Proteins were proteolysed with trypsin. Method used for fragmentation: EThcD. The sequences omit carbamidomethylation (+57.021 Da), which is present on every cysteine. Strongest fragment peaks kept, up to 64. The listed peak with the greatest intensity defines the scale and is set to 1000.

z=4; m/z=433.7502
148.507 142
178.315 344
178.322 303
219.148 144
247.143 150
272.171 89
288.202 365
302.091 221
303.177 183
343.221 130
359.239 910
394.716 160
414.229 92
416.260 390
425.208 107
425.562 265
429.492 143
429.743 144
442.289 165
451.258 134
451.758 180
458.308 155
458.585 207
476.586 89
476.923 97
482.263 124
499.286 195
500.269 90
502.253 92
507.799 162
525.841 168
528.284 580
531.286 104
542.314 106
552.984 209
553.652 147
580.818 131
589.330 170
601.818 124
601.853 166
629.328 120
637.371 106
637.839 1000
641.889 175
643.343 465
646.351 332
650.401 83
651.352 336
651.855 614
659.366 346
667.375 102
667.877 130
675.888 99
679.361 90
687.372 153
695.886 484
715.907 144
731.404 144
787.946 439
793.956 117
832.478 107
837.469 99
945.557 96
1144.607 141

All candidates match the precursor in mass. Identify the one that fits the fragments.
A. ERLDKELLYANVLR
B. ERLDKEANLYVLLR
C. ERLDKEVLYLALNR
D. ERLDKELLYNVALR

(D)

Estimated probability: 99%
Fragment ions:
- 637.839: b10(2+)
- 359.239: y3
- 695.886: c11(2+)
- 787.946: c13(2+)
- 416.260: c3
- 288.202: y2
- 659.366: z11(2+)
- 646.351: c10(2+)
- 425.562: b10(3+)
- 458.585: b11(3+)
- 499.286: b8(2+)
- 303.177: c2
- 589.330: c9(2+)
- 601.853: z10(2+)
- 442.289: z4
- 507.799: c8(2+)
- 394.716: c6(2+)
- 458.308: y4
- 687.372: b11(2+)
- 731.404: c12(2+)
- 429.743: precursor-NH3(4+) M+1
- 715.907: z12(2+)
- 429.492: precursor-NH3(4+)
- 451.258: c7(2+)
- 580.818: b9(2+)
- 343.221: z3
- 667.877: y11(2+) M+1
- 482.263: b12(3+)
- 629.328: b10-NH3(2+)
- 793.956: z13(2+)
- 832.478: z7
- 531.286: c4
- 667.375: y11(2+)
- 945.557: z8